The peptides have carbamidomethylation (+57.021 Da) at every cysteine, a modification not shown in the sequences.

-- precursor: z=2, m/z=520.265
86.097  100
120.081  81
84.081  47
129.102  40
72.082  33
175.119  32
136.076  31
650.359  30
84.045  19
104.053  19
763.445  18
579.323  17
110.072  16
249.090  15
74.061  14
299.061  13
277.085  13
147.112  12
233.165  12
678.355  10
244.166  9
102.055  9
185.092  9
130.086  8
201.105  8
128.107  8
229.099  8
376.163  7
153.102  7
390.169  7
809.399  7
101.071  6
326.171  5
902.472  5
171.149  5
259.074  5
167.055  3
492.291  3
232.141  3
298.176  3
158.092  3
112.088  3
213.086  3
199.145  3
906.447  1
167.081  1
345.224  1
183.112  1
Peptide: M[Oxidation]ELASFLGR
ID confidence: 99%
Formula: C45H74N12O14S | Monoisotopic mass: 1038.5168 Da
Annotated peaks: 175.119 (y1) | 232.141 (y2) | 345.224 (y3) | 492.291 (y4) | 579.323 (y5) | 650.359 (y6) | 763.445 (y7) | 277.085 (b2) | 390.169 (b3) | 158.092 (y1-NH3) | 213.086 (b2-CH4SO) | 259.074 (b2-H2O) | 326.171 (b3-CH4SO) | 249.090 (a2) | 84.045 (Imm-E-H2O) | 86.097 (Imm-L/I) | 102.055 (Imm-E) | 104.053 (Imm-M) | 112.088 (Imm-R-NH3) | 120.081 (Imm-F)

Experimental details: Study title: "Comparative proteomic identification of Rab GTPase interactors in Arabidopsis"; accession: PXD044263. The sample was taken from Arabidopsis thaliana. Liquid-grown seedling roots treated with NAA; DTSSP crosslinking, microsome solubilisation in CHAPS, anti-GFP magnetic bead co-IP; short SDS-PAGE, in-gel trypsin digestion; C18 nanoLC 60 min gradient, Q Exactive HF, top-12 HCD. The sample: strain: Col-0; material: roots; treatment: naphthyl acetic acid; dose: 5 µM; time: 3 days after treatment (17 days growth); medium: 0.3x Murashige and Skoog, 1% sucrose, liquid; extract: anti-GFP co-immunoprecipitation of crosslinked microsomes. Proteins were digested with trypsin.